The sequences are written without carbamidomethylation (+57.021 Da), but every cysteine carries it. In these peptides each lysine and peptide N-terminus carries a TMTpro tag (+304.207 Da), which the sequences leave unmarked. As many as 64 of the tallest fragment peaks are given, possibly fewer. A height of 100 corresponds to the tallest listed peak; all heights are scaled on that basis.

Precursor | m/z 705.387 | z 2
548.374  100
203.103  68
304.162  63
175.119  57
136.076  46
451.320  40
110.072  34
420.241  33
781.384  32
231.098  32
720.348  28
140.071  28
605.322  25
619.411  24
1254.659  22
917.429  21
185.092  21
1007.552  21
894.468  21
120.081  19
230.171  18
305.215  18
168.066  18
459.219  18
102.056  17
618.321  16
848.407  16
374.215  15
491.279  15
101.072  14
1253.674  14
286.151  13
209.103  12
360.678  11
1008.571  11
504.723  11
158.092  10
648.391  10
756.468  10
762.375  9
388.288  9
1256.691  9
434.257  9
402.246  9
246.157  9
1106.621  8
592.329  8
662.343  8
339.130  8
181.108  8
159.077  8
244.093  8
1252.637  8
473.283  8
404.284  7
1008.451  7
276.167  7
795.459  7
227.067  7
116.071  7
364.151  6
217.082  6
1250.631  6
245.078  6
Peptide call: ELTFPVDER 0.98
PTMs: only the fixed ones | Chemical formula: C57[13C]7H101N13[15N]2O20 | Share of listed intensity explained: 19% | Cleavages seen: 5 of 8 | Precursor neutral mass: 1408.759 Da | Order not fixed by the main ion series: L2-T3, P5-D7
Annotation: y1 at 175.12; y2 at 304.16; y6 at 762.38; b1 at 434.26; b3 at 648.39; b4 at 795.46; y1-NH3 at 158.09; y2-H2O at 286.15; E immonium at 102.06; F immonium at 120.08; cleaved tag at 305.22

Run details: The sample derives from Arabidopsis thaliana. Nine-day-old seedlings were lysed in SDT buffer, digested with trypsin by FASP, and 100 µg peptides per sample were TMT-labelled. The pooled peptides were fractionated and analysed by LC-MS/MS on a Q Exactive HF. Enzymatic digestion was performed using trypsin. MS instrument: Q Exactive HF | fragmentation: HCD.